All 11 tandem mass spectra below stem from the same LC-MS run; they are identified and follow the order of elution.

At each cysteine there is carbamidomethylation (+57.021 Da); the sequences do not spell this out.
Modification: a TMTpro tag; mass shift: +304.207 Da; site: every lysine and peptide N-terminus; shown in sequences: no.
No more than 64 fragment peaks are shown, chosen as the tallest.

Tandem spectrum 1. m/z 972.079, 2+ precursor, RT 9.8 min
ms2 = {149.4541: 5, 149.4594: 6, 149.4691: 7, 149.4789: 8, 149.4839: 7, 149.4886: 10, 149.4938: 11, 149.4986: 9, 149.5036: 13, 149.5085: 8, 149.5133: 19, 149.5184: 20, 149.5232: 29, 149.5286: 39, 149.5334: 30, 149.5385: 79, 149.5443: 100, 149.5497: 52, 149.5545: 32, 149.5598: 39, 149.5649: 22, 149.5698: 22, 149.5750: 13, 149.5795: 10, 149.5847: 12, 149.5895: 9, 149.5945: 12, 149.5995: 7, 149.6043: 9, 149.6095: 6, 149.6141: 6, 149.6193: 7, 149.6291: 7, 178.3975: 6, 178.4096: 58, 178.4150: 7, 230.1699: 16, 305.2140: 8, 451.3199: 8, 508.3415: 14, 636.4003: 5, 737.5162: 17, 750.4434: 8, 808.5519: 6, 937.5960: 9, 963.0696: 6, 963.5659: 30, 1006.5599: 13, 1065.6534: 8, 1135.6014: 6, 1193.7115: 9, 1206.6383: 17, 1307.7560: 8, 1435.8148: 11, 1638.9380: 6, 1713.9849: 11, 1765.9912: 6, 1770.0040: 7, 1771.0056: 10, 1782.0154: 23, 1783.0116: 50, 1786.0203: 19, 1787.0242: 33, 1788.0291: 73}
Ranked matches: {"KAEGAQNQGK": 0.90}
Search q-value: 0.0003; Observed mass: 1942.143 Da
Peaks accounted for:
305.2140,cleaved tag
451.3199,y1
508.3415,y2
636.4003,y3
737.5162,b1
750.4434,y4
808.5519,b2
937.5960,b3
963.0696,precursor-H2O 2+
963.5659,precursor-NH3 2+
1006.5599,y7
1065.6534,b5
1135.6014,y8
1193.7115,b6
1206.6383,y9
1307.7560,b7
1435.8148,b8

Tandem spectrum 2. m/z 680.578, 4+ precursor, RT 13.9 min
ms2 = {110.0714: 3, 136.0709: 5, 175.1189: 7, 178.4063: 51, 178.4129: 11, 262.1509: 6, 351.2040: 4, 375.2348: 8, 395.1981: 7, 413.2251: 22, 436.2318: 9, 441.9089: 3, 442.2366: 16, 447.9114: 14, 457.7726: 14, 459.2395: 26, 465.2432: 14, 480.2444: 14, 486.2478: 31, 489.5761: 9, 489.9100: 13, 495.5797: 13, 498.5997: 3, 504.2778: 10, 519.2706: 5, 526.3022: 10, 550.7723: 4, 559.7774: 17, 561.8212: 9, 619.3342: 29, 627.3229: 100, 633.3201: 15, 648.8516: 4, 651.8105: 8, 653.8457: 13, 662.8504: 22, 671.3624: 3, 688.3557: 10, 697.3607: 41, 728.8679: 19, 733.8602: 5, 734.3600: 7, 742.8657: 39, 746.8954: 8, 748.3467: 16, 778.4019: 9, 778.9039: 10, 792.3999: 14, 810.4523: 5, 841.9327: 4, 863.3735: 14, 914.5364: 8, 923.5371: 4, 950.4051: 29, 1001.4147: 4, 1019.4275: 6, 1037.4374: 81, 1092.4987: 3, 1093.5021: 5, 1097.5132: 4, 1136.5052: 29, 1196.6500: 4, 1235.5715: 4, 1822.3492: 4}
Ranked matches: {"RLPQDHADSCVVSSDDEELSR": 0.99}
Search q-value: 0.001; Observed mass: 2718.283 Da
Peaks accounted for:
110.0714,imm. H
175.1189,y1
262.1509,y2
351.2040,b6 3+
375.2348,y3
413.2251,b8 3+
442.2366,b9 3+
457.7726,b5 2+
495.5797,b10 3+
504.2778,y4
526.3022,b6 2+
561.8212,b7 2+
619.3342,b8 2+
633.3201,y5
653.8457,b9-H2O 2+
662.8504,b9 2+
733.8602,b10-H2O 2+
734.3600,b10-H2O 2+ isotope
742.8657,b10 2+
748.3467,y6
792.3999,b11 2+
841.9327,b12 2+
863.3735,y7
914.5364,b5
950.4051,y8
1019.4275,y9-H2O
1037.4374,y9
1136.5052,y10
1235.5715,y11

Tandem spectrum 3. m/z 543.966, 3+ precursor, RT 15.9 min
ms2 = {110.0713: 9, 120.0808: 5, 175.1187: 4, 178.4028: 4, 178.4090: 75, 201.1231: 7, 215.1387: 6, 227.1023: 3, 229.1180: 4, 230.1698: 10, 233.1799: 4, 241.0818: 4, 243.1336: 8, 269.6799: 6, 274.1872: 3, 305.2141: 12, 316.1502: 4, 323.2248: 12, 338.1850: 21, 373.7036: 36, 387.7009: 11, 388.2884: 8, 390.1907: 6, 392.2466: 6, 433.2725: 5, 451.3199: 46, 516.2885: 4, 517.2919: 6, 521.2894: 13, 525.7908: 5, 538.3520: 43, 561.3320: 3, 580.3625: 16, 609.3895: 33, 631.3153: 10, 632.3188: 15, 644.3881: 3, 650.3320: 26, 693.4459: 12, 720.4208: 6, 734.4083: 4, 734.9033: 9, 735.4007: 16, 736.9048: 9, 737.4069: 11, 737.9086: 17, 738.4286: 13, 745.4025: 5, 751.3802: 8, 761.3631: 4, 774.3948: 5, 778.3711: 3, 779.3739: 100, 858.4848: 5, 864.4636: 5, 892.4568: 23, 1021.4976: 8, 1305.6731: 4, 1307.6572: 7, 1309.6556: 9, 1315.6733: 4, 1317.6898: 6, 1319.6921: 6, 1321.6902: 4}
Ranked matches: {"SEEELEASK": 0.99}
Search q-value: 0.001; Observed mass: 1628.876 Da
Peaks accounted for:
215.1387,internal EL-CO
243.1336,internal EL
269.6799,y2 2+
305.2141,cleaved tag
392.2466,b1
451.3199,y1
521.2894,b2
538.3520,y2
609.3895,y3
632.3188,b3-H2O
650.3320,b3
720.4208,y4-H2O
738.4286,y4
751.3802,a4
761.3631,b4-H2O
779.3739,b4
864.4636,a5
892.4568,b5
1021.4976,b6

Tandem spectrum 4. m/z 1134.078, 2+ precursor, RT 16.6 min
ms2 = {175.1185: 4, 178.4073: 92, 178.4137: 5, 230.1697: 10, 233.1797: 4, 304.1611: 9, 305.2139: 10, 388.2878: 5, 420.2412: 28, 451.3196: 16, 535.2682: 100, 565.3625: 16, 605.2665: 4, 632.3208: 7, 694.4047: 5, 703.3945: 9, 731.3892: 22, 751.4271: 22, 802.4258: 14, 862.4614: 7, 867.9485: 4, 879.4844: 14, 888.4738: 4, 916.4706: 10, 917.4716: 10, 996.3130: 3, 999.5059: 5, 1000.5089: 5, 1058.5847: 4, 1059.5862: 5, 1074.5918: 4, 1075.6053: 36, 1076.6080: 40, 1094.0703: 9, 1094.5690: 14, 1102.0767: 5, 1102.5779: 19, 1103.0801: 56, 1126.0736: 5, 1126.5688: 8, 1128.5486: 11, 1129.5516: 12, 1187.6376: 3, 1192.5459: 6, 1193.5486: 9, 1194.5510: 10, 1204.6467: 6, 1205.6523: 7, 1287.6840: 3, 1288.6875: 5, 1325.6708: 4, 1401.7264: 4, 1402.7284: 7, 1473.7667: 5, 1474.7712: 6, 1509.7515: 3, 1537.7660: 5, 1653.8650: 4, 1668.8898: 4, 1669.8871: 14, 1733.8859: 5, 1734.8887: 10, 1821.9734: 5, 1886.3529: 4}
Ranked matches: {"DDPVANM(ox)EPVQGENK": 0.99}
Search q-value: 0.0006; Observed mass: 2266.141 Da
Peaks accounted for:
305.2139,cleaved tag
420.2412,b1
451.3196,y1
535.2682,b2
565.3625,y2
632.3208,b3
694.4047,y3
703.3945,a4
731.3892,b4
751.4271,y4
802.4258,b5
862.4614,y5-NH3
879.4844,y5
888.4738,a6
916.4706,b6
917.4716,b6 isotope
999.5059,b7-CH4SO
1000.5089,b7-CH4SO isotope
1058.5847,y7-NH3
1075.6053,y7
1076.6080,y7 isotope
1102.0767,precursor-CH4SO 2+
1128.5486,b8-CH4SO
1129.5516,b8-CH4SO isotope
1192.5459,b8
1193.5486,b8 isotope
1194.5510,b8 2nd isotope
1204.6467,y8
1205.6523,y8 isotope
1287.6840,y9-CH4SO
1288.6875,y9-CH4SO isotope
1401.7264,y10-CH4SO
1509.7515,b12-CH4SO
1668.8898,y13-CH4SO

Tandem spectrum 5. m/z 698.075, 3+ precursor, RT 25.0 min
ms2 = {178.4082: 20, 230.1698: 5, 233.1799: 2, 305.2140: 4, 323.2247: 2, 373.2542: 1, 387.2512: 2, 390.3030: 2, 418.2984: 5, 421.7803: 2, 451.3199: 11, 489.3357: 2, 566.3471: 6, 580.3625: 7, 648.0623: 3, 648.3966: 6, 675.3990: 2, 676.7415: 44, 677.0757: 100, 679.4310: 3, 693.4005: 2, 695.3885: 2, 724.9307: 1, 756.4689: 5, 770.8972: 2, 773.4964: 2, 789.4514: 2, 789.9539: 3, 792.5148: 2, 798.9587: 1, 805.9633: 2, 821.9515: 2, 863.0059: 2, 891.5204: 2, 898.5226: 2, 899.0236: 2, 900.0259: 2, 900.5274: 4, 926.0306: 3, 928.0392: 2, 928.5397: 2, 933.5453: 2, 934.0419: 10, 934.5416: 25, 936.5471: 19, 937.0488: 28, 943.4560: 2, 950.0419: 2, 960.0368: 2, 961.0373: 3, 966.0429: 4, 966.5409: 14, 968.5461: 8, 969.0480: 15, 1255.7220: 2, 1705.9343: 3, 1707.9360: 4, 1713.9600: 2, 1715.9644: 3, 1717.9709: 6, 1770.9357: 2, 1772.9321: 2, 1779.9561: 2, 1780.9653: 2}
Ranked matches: {"IAQRPGPM(ox)ELVEK": 0.90}
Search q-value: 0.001; Observed mass: 2091.203 Da
Peaks accounted for:
305.2140,cleaved tag
387.2512,b4 2+
390.3030,a1
418.2984,b1
451.3199,y1
489.3357,b2
580.3625,y2
676.7415,precursor-CH4SO 3+
677.0757,precursor-CH4SO 3+ isotope
679.4310,y3
756.4689,b4-NH3
773.4964,b4
792.5148,y4
1255.7220,y9-CH4SO

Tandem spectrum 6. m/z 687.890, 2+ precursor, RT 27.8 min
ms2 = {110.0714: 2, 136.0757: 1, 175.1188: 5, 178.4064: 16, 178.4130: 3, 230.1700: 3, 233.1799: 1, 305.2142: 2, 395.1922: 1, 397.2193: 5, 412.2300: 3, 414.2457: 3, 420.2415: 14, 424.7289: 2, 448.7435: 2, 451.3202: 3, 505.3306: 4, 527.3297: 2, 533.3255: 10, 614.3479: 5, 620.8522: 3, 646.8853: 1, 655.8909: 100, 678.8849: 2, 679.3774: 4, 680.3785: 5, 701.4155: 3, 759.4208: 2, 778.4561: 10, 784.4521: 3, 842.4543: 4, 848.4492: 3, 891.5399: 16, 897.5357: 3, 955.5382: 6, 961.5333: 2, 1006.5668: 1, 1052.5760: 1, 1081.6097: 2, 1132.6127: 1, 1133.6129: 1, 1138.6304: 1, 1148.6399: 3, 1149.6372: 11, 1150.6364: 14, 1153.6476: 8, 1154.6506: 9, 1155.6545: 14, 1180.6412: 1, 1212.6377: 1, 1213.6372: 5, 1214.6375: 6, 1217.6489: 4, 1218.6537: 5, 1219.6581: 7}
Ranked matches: {"DIPAM(ox)LPAAR": 0.99}
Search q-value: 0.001; Observed mass: 1373.765 Da
Peaks accounted for:
175.1188,y1
305.2142,cleaved tag
397.2193,y4-NH3
414.2457,y4
420.2415,b1
505.3306,a2
527.3297,y5
533.3255,b2
655.8909,precursor-CH4SO 2+
678.8849,precursor-H2O 2+
679.3774,precursor-NH3 2+
701.4155,b4
778.4561,y8-CH4SO
784.4521,b5-CH4SO
842.4543,y8
848.4492,b5
891.5399,y9-CH4SO
897.5357,b6-CH4SO
955.5382,y9
961.5333,b6

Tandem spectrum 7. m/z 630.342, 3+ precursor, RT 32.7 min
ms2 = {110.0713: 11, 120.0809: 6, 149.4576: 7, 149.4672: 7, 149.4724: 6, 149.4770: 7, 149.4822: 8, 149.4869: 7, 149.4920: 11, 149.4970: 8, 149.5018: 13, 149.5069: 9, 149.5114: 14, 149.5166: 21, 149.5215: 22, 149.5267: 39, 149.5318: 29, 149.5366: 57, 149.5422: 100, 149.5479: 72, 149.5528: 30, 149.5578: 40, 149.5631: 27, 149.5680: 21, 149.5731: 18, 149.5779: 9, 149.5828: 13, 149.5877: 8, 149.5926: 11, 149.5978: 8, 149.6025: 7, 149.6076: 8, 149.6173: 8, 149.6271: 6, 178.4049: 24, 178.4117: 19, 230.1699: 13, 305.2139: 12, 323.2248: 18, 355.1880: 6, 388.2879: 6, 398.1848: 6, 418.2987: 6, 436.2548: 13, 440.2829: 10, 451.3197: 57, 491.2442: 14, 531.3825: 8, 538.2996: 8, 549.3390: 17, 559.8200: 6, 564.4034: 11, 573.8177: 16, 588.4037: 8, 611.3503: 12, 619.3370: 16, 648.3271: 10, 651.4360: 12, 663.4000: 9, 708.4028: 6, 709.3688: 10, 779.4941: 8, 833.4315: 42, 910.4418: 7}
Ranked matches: {"MLCSNAEGASLK": 0.90}
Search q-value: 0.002; Observed mass: 1888.004 Da
Peaks accounted for:
305.2139,cleaved tag
436.2548,b1
451.3197,y1
549.3390,b2
564.4034,y2
651.4360,y3
709.3688,b3
779.4941,y5
910.4418,b5

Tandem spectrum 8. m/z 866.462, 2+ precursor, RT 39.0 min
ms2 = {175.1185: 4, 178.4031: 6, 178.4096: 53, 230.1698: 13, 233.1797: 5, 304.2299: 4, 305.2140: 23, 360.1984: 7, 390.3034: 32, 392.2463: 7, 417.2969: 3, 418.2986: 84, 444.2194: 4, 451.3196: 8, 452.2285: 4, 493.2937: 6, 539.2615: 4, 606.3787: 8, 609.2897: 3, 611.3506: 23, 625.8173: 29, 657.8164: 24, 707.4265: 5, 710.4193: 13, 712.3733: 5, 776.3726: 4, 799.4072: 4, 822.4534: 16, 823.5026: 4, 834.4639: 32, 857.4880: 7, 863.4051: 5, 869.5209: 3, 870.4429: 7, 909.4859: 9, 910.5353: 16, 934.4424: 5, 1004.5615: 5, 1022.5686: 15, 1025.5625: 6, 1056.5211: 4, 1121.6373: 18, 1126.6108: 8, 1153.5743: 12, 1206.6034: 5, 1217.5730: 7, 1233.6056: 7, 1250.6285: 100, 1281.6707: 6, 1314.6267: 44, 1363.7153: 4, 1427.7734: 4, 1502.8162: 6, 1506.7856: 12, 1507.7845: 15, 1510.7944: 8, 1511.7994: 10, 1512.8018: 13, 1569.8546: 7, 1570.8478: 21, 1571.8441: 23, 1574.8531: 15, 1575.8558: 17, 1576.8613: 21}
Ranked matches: {"LPPWASPQTM(ox)QR": 0.99}
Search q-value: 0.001; Observed mass: 1730.909 Da
Peaks accounted for:
175.1185,y1
305.2140,cleaved tag
390.3034,a1
418.2986,b1
452.2285,internal PPWA
539.2615,internal PPWAS
609.2897,y10 2+
625.8173,y11-CH4SO 2+
657.8164,y11 2+
712.3733,y6-CH4SO
776.3726,y6
799.4072,y7-CH4SO
834.4639,precursor-CH4SO 2+
863.4051,y7
869.5209,b5
870.4429,y8-CH4SO
934.4424,y8
1056.5211,y9-CH4SO
1153.5743,y10-CH4SO
1217.5730,y10
1250.6285,y11-CH4SO
1314.6267,y11
Probably co-isolated: STLTDSLVCK (2+, m/z 866.49): y1 451.3196, b2 493.2937, b3 606.3787, y2 611.3506, b4 707.4265, y3 710.4193, b5 822.4534, y4 823.5026, b6 909.4859, y5 910.5353, b7 1022.5686, y6 1025.5625, b8 1121.6373, y7 1126.6108, b9 1281.6707

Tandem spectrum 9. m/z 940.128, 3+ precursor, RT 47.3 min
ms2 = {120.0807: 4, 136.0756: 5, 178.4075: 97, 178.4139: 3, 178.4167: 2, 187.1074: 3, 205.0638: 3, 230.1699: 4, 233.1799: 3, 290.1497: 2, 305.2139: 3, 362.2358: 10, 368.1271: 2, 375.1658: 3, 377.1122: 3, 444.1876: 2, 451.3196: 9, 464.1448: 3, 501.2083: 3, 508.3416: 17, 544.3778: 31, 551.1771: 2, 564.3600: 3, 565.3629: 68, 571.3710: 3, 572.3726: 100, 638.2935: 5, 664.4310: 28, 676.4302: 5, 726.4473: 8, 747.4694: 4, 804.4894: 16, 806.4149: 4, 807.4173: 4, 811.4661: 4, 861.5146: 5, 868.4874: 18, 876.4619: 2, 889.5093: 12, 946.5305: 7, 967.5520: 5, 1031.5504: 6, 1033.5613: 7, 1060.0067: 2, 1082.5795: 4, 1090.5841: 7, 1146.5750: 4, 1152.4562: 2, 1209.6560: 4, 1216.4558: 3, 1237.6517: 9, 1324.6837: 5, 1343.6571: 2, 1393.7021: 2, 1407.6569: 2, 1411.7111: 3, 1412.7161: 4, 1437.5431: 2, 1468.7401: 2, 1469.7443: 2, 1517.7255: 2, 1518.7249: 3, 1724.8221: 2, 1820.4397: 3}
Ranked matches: {"GPIPGYGSGFSSGGM(ox)DYGM(ox)VGGK": 0.99}
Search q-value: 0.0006; Observed mass: 2817.362 Da
Peaks accounted for:
120.0807,imm. F
136.0756,imm. Y
205.0638,internal GM(ox)
305.2139,cleaved tag
362.2358,b1
368.1271,internal YGM(ox)
375.1658,internal PGYG
377.1122,internal GGM(ox)D
451.3196,y1
508.3416,y2
544.3778,a3
565.3629,y3
572.3726,b3
664.4310,y4
726.4473,b5
747.4694,y5-CH4SO
804.4894,y6-CH4SO
811.4661,y5
861.5146,a6
868.4874,y6
889.5093,b6
946.5305,b7
967.5520,y7-CH4SO
1031.5504,y7
1033.5613,b8
1082.5795,y8-CH4SO
1090.5841,b9
1146.5750,y8
1209.6560,a10
1237.6517,b10
1324.6837,b11
1343.6571,y11-CH4SO
1393.7021,b12-H2O
1407.6569,y11
1411.7111,b12
1412.7161,b12 isotope
1468.7401,b13
1469.7443,b13 isotope
1517.7255,y13-CH4SO
1518.7249,y13-CH4SO isotope

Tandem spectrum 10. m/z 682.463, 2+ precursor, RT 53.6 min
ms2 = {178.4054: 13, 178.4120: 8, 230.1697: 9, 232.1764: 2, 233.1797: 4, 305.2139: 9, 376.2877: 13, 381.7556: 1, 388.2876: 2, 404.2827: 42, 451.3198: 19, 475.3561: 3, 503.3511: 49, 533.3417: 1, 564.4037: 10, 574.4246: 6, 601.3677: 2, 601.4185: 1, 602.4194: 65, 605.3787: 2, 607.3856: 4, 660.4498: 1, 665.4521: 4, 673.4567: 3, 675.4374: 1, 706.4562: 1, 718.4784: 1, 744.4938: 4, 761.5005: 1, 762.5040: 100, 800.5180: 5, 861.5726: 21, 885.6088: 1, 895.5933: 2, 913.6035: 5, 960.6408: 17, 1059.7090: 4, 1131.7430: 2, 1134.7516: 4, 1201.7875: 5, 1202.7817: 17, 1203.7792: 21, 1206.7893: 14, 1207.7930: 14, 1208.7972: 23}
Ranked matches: {"VVVPTLK": 0.99}
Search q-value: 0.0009; Observed mass: 1362.911 Da
Peaks accounted for:
305.2139,cleaved tag
376.2877,a1
381.7556,y4 2+
404.2827,b1
451.3198,y1
475.3561,a2
503.3511,b2
564.4037,y2
574.4246,a3
602.4194,b3
665.4521,y3
673.4567,precursor-H2O 2+
744.4938,y4-H2O
762.5040,y4
800.5180,b5
861.5726,y5
885.6088,a6
895.5933,b6-H2O
913.6035,b6
960.6408,y6

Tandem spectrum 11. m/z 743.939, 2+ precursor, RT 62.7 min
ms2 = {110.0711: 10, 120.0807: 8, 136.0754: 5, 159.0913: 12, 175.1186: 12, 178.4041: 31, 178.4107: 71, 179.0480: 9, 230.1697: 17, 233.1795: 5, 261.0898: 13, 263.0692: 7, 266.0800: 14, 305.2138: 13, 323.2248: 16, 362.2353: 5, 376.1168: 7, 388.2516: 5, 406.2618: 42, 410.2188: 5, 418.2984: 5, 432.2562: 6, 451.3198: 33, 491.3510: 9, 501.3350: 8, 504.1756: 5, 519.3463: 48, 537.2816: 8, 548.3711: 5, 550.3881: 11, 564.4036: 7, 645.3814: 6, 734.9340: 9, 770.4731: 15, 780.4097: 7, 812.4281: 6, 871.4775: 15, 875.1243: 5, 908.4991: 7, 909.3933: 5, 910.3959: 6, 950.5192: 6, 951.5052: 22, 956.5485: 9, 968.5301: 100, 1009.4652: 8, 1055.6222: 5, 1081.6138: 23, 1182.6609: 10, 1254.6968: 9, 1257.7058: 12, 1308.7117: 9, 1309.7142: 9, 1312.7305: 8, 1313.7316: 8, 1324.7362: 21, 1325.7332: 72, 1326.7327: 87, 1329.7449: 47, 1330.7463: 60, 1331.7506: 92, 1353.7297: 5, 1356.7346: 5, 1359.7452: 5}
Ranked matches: {"TLPPGWVSLGR": 0.99}
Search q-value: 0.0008; Observed mass: 1485.863 Da
Peaks accounted for:
159.0913,imm. W
175.1186,y1
305.2138,cleaved tag
406.2618,b1
432.2562,y4
491.3510,a2
501.3350,b2-H2O
519.3463,b2
537.2816,internal PPGWV
734.9340,precursor-H2O 2+
770.4731,b5
871.4775,y8
950.5192,y9-H2O
951.5052,y9-NH3
956.5485,b6
968.5301,y9
1055.6222,b7
1081.6138,y10

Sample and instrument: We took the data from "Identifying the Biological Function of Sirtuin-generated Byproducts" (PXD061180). Taxon: Homo sapiens. Experimental condition: strain: HCT116; material: cell lysate; extract: soluble fraction after 48-58 °C heat gradient; multiplexed treatments: water control, O-acetyl-ADP-ribose, ADP-ribose, nicotinamide, NAD, AMP (1 mM each). Digestion: trypsin. Spectra from Orbitrap Fusion Lumos, fragmentation method HCD.